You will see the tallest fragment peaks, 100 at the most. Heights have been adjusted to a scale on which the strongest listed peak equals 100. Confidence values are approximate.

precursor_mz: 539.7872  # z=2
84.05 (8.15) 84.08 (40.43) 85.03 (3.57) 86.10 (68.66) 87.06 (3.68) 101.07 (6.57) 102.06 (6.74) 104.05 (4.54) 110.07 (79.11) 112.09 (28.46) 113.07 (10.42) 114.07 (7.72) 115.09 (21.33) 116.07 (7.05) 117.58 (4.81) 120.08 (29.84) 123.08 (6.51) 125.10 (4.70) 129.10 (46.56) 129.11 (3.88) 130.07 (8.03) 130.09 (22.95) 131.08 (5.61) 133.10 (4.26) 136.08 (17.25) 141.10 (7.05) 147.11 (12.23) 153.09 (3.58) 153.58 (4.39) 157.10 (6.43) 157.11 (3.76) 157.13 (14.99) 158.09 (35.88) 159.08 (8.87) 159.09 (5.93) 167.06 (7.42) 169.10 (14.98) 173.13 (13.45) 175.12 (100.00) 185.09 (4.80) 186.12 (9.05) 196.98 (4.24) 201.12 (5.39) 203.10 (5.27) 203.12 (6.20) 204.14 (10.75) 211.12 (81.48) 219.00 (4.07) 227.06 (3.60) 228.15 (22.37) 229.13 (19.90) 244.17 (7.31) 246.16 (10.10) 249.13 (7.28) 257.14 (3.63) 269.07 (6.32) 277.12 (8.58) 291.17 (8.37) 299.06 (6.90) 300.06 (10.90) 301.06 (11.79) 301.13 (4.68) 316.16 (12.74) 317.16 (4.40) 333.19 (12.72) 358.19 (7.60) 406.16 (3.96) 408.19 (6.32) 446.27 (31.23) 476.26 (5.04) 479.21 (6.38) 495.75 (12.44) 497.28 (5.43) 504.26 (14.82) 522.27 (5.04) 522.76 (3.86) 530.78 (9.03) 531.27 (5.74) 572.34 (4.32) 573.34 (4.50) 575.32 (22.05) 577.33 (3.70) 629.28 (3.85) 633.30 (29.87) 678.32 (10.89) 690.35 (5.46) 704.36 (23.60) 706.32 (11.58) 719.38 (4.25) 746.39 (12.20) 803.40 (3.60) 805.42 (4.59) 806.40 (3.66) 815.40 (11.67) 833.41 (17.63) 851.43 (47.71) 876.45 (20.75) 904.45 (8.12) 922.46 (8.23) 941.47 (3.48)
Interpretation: ARFEELSAR
Certainty: high, 99%
Precursor error: +2.9 ppm | Bonds covered: 7 of 8 | Source protein: Putative Tol-Pal system protein YbgF (NITMOv2_3693, A0A0K2GGJ8) | Protein positions: 75-83 | Organism: Nitrospira moscoviensis | Precursor neutral mass: 1077.560 Da | Order taken from the database: A1-R2
Annotation:
175.12	y1
246.16	y2
333.19	y3
446.27	y4
575.32	y5
704.36	y6
851.43	y7
228.15	b2
504.26	b4
633.30	b5
746.39	b6
833.41	b7
904.45	b8
157.11	y1-H2O
158.09	y1-NH3
229.13	y2-NH3
316.16	y3-NH3
495.75	y8-NH3++
211.12	b2-NH3
358.19	b3-NH3
815.40	b7-H2O
805.42	a7
530.78	precursor-H2O++
531.27	precursor-NH3++
131.08	internal SA-CO
159.08	internal SA
173.13	internal LS-CO
201.12	internal LS
249.13	internal FE-CO
277.12	internal FE
406.16	internal FEE
84.05	Imm-E-H2O
86.10	Imm-L/I
102.06	Imm-E
112.09	Imm-R-NH3
120.08	Imm-F
129.11	Imm-R

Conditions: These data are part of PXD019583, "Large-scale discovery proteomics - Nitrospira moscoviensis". Species of origin: Nitrospira moscoviensis. Experimental condition: strain: M-1; genome: NZ_CP011801.1; material: cells; medium: NOB mineral salts medium with nitrite; setting: membrane bioreactor, steady state; extract: membrane protein fraction (DDM solubilised). The digest was prepared with trypsin. Instrument | Q Exactive.